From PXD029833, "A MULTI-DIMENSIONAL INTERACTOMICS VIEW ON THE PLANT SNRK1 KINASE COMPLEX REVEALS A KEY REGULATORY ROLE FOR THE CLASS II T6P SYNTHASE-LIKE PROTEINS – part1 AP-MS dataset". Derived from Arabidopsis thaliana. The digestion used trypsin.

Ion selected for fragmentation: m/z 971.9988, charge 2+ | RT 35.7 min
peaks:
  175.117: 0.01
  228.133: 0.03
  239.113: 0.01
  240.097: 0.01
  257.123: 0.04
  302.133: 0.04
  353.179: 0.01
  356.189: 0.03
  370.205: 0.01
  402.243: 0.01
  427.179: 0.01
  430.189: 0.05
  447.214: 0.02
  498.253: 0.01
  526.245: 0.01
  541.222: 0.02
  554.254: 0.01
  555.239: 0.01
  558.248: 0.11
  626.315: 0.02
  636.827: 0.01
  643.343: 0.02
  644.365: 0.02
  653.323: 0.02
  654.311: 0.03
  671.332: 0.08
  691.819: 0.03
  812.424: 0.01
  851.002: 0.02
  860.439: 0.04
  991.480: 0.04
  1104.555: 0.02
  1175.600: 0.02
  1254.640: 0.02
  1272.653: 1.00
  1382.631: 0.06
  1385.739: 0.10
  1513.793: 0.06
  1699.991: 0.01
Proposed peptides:
1. SDVQQIPALMSELENLR (99%)
PTMs: none
Calculated monoisotopic mass: 1941.9830 Da
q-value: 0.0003
Precursor neutral mass: 1941.983 Da
Fragment ions:
ion	m/z
y1	175.12
int(VQ)	228.13
int(QQ)	257.12
b3	302.13
int(VQQ)	356.19
int(QQI)	370.21
y3	402.24
b4	430.19
b5-17	541.22
b5	558.25
y11^2	636.83
y5	644.37
b6-18	653.32
b6-17	654.31
b6	671.33
y14-18^2	812.42
y7	860.44
y8	991.48
y9	1104.56
y10	1175.60
y11-18	1254.64
y11	1272.65
y12	1385.74
y13	1513.79